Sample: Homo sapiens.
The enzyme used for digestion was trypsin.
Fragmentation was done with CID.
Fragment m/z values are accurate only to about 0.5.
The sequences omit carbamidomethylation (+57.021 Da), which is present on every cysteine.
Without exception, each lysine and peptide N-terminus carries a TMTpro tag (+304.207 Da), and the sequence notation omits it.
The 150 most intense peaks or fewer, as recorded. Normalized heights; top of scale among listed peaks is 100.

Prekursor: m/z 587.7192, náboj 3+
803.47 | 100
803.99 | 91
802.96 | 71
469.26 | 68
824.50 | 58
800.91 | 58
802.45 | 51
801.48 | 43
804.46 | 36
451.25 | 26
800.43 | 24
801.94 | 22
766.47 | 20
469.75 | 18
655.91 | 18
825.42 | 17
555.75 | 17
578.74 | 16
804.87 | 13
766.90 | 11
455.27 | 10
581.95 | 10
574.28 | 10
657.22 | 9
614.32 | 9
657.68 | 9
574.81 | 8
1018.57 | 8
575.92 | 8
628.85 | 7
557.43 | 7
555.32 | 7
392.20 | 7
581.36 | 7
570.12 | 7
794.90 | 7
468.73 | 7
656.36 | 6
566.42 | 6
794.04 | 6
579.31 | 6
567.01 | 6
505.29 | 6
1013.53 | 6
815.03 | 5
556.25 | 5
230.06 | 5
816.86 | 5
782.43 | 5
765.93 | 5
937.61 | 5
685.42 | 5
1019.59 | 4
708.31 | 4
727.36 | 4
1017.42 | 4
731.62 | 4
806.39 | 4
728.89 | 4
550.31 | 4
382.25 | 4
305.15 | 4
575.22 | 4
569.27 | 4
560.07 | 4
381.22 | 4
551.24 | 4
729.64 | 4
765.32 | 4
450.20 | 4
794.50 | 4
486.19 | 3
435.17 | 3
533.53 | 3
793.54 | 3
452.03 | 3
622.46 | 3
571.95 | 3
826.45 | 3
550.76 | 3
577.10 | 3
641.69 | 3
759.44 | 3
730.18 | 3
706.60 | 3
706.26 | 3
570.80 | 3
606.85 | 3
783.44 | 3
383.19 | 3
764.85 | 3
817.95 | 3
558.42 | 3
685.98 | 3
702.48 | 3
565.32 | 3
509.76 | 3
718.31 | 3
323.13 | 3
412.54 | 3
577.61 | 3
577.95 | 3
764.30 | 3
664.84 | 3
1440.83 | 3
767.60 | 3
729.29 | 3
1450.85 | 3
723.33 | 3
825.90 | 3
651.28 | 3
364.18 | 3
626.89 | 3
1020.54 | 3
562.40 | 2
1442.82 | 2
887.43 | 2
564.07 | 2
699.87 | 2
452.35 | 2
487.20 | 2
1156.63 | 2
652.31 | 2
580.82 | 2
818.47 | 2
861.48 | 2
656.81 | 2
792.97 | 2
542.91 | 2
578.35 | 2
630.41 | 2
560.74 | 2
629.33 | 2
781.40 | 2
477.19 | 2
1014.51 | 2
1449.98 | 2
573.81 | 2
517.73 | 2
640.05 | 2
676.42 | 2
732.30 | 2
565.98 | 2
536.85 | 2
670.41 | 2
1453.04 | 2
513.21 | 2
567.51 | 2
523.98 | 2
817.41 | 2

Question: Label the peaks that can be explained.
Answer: b3²⁺ (469.26), y4 (824.50), y1 (451.25), b6²⁺ (655.91), y4 isotope (825.42), prec-H2O³⁺ (581.95), b5²⁺ (574.28), y2 (614.32), b1 (392.20), b2 (505.29), b3 (937.61), y3 (727.36)

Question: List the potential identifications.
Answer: SLKPLYK [near certain]